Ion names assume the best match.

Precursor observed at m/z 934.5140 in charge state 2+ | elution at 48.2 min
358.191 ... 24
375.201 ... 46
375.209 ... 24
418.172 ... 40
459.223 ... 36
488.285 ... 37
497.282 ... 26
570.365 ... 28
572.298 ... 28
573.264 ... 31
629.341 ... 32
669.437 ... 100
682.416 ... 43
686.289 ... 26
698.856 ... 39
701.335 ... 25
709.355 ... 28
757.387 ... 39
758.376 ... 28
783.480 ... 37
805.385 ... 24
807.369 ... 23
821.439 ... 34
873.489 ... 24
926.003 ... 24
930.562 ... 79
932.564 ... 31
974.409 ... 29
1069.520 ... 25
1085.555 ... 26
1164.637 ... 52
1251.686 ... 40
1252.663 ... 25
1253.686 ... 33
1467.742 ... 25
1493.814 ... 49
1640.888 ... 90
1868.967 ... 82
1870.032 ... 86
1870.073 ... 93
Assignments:
  375.201 b3
  488.285 b4
  669.437 y6
  757.387 b7-H2O
  758.376 b7-NH3
  783.480 y7
  926.003 p-NH3 2+
  930.562 y8
  1164.637 y10
  1251.686 y11
  1493.814 y13
  1640.888 y14
Proposed peptide: NIFLESAYFNPVAVRK (0.99)
Calculated mass: 1866.9992 Da; Error: +7.6 ppm; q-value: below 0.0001; Organism: Chryseobacterium nematophagum; Residues whose order the peaks leave open: N1-I2, A7-Y8, P11-K16

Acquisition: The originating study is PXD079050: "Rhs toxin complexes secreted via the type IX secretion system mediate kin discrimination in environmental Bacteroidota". Sample source (organism): Chryseobacterium nematophagum. The study asks how Rhs toxin complexes (RtnA, RtnB, RtnC) of Chryseobacterium nematophagum are secreted and whether secretion depends on the type IX secretion system. Culture supernatant proteins (secretomes) from wild type and a T9SS mutant were compared by label-free proteomics, three replicates each. Conditions of this sample: material: culture supernatant (secreted proteins); time: overnight culture; extract: TCA precipitation. Digestion: trypsin. Instrument | timsTOF HT.